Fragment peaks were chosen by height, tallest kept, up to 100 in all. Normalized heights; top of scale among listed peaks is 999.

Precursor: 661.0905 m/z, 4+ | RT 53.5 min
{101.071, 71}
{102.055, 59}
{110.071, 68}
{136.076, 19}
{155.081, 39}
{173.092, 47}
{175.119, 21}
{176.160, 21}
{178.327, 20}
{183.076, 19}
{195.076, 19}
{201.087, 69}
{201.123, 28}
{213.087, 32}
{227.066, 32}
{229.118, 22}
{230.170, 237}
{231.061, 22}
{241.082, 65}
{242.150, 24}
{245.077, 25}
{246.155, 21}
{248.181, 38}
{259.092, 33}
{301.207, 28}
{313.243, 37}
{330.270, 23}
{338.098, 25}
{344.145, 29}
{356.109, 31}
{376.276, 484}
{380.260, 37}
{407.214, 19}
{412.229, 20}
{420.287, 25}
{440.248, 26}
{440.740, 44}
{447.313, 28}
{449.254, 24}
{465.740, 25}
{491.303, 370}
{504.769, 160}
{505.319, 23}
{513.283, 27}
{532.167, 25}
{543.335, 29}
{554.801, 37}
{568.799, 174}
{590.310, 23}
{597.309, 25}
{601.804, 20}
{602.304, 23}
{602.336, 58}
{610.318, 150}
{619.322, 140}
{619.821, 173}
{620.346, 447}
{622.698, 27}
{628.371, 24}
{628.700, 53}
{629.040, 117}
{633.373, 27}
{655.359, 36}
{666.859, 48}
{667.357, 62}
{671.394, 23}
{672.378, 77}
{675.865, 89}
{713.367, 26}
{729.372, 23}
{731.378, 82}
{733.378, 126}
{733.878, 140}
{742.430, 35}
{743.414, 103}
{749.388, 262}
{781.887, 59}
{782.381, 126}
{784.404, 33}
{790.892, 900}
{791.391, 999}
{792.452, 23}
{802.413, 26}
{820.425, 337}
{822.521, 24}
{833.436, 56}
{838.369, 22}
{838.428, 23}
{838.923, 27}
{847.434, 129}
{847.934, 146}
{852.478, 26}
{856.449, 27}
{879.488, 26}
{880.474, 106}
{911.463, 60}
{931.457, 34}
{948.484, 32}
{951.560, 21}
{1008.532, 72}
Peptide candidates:
1. (tmt)-ALQ(deam)EAHQQTLDDLQAEEDK(tmt), 0.95
PTMs: a TMT 6/10/11-plex tag on the N-terminus, deamidation on Q3 and a TMT 6/10/11-plex tag on K19
Formula: C106[13C]8H183N27[15N]2O42
Mass error: +1.7 ppm
Matched intensity: 85%
Bonds covered: 17 of 18
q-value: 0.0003
Residues the ladder does not order: L2-Q3
Marked peaks:
101.071	immonium Q
102.055	immonium E
110.071	immonium H
173.092	internal EA-CO
183.076	internal EA-H2O
201.087	internal EA
201.123	internal LD-CO
227.066	internal ED-H2O
229.118	internal LD
230.170	intact tag
231.061	internal DD
241.082	internal Q(deam)E-H2O
242.150	internal LQ
245.077	internal ED
246.155	y2^2
259.092	internal Q(deam)E
301.207	b1
344.145	internal LDD
376.276	y1
440.740	b6^2
465.740	y6-H2O^2
491.303	y2
504.769	b7^2
543.335	b3
568.799	b8^2
602.336	y3-H2O
610.318	b9-H2O^2
619.322	b9^2
619.821	b9^2+i
620.346	y3
666.859	b10-H2O^2
667.357	b10-NH3^2
672.378	b4
675.865	b10^2
731.378	y4-H2O
733.378	b11^2
733.878	b11^2+i
743.414	b5
749.388	y4
781.887	b12-H2O^2
782.381	b12-NH3^2
790.892	b12^2
791.391	b12^2+i
802.413	y5-H2O
820.425	y5
838.428	b13-H2O^2
838.923	b13-NH3^2
847.434	b13^2
847.934	b13^2+i
852.478	a6
880.474	b6
911.463	b14^2
931.457	y6-NH3
948.484	y6
1008.532	b7

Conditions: Sampled organism(s): Mus musculus. Recorded for this sample: strain: C57BL/6J; material: quadriceps muscle; extract: TiO2 phosphopeptide enrichment (acetyl-lysine flow-through); sex: male; mixed groups: young, aged, aged + Corylin, pooled reference. Enzyme: trypsin. The instrument in this experiment was Orbitrap Fusion Lumos.